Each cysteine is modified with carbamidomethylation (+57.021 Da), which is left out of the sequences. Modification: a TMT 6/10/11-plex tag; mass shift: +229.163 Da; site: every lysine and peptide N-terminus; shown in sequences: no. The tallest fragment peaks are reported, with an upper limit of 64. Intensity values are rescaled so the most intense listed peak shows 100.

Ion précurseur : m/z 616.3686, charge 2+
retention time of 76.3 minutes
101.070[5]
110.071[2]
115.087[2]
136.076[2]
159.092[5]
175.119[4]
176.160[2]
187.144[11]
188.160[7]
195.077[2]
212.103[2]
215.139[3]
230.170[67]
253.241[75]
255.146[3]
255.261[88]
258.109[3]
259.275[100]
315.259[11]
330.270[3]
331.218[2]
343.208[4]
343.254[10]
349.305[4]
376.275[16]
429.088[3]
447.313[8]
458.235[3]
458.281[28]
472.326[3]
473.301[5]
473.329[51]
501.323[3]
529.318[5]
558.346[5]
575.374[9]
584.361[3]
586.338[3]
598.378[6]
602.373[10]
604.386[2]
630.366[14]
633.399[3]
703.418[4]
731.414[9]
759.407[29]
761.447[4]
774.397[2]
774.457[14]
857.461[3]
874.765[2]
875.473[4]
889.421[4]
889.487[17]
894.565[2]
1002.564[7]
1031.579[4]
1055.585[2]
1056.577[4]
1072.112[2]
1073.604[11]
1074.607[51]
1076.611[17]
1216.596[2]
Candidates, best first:
1. IDATEPK (99%)
Mods: only the fixed ones
Monoisotopic mass: 1230.7225 Da
Source protein: Solute carrier family 66 member 2 (MGAL_10B059205, A0A8B6E042)
Protein positions: 747-753
Protein's organism: Mytilus galloprovincialis
Observed mass: 1230.723 Da
Order not fixed by the main ion series: none
Peak labels: tag ion 230.170, a1 315.259, y4-H2O++ 343.208, b1 343.254, y1 376.275, b2 458.281, y2 473.329, a3 501.323, b3 529.318, y3-H2O 584.361, y3 602.373, b4 630.366, y4 703.418, a5 731.414, b5 759.407, y5 774.457, y6 889.487

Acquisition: Species: Mytilus galloprovincialis. Conditions of this sample: run type: fraction series; material: gills; mixed conditions: control, solvent control (acetone) and TDCPP 10 µg/L at 7 and 28 days; extract: high pH reversed-phase peptide fraction; fraction: fraction 3. The digesting enzyme was trypsin. Instrument = LTQ Orbitrap Elite.